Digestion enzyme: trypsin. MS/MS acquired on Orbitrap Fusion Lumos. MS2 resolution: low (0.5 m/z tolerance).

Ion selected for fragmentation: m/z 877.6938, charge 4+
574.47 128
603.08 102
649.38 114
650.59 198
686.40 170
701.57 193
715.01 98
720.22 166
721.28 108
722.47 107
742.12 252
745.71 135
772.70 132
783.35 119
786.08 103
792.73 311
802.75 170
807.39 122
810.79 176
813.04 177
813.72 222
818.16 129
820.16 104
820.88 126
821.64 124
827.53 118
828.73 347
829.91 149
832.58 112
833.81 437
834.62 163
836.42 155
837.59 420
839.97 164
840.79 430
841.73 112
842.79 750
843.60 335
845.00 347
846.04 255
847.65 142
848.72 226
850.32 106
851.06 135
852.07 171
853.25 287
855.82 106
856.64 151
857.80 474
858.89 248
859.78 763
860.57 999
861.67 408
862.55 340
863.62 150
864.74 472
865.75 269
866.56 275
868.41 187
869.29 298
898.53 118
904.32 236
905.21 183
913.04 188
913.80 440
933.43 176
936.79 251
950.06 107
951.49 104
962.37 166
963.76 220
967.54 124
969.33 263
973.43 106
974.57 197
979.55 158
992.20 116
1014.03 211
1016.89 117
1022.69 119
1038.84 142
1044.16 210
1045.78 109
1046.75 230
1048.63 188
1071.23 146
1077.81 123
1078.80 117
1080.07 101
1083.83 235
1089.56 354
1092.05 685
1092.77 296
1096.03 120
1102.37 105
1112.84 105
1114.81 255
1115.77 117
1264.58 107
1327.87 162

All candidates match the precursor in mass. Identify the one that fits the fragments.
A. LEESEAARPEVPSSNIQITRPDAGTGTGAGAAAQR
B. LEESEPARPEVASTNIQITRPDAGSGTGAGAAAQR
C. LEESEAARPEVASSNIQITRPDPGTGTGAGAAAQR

C
The b and y ion matches total 18 for A, 14 for B and 21 for C.

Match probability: 0.95
Peak assignments:
792.73 → y17++
842.79 → y26+++ or b16++
913.04 → y19++
1089.56 → y33+++
1092.05 → b20++